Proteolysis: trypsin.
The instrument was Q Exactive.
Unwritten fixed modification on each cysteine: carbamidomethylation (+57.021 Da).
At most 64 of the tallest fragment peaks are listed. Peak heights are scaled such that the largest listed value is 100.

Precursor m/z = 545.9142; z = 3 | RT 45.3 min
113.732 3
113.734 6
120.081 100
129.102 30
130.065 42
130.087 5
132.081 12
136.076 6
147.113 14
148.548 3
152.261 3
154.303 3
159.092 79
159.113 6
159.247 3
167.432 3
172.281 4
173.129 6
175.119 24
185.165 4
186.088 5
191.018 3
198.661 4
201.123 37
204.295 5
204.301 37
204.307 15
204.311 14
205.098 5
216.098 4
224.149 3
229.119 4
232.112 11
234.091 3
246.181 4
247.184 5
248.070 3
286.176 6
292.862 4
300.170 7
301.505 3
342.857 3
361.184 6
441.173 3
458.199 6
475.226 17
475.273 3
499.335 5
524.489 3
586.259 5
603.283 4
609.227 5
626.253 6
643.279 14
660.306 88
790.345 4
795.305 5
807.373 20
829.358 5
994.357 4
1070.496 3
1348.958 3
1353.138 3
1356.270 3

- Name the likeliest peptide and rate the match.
  KNDNGNWFGQNGER, almost certain, 99%

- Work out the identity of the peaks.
  175.119: y1 +R, 361.184: y3 +GE, 475.226: y4 +N, 603.283: y5 +Q, 660.306: y6 +G, 807.373: y7 +F, 643.279: b6, 829.358: b7 +W, 458.199: y4-NH3, 586.259: y5-NH3, 790.345: y7-NH3, 626.253: b6-NH3, 186.088: internal-GQ, 205.098: internal-FG, 120.081: imm(F), 159.092: imm(W)

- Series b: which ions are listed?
  b6 and b7.